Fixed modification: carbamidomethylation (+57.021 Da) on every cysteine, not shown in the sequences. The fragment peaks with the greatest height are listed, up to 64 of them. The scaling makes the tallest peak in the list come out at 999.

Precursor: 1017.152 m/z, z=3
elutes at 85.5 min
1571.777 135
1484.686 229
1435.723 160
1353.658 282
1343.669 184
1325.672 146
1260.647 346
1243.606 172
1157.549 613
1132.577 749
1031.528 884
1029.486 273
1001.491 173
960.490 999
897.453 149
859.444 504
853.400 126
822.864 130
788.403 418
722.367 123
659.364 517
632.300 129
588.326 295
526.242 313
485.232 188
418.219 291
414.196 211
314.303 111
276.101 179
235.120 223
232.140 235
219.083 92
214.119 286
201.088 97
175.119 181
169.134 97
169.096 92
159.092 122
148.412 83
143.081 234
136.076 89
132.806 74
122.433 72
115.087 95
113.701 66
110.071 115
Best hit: AAAAEAFPHYQPVMSAM[Oxidation]QTATAEAGLWGR 0.70; or AAAAEAFPHYQPVM[Oxidation]SAMQTATAEAGLWGR 0.25
These differ only in where the modification sits.
Species: Toxoplasma gondii
Measured neutral mass: 3048.434 Da
Assignments, assuming the first:
110.071,immonium H
115.087,a2
136.076,immonium Y
143.081,b2
159.092,immonium W
175.119,y1
201.088,internal AE
214.119,b3
232.140,y2
235.120,internal PH
276.101,internal M[Oxidation]Q
414.196,b5
418.219,y3
485.232,b6
526.242,internal PHYQ
588.326,y5
632.300,b7
659.364,y6
722.367,internal PHYQPV
788.403,y7
859.444,y8
960.490,y9
1001.491,a10
1029.486,b10
1031.528,y10
1132.577,y11
1157.549,b11
1243.606,y12-17
1260.647,y12
1325.672,a13
1343.669,y13-64
1353.658,b13
1484.686,b14

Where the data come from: The analysed material came from Toxoplasma gondii ME49. Proteolysis was carried out with trypsin. Run on Orbitrap Eclipse.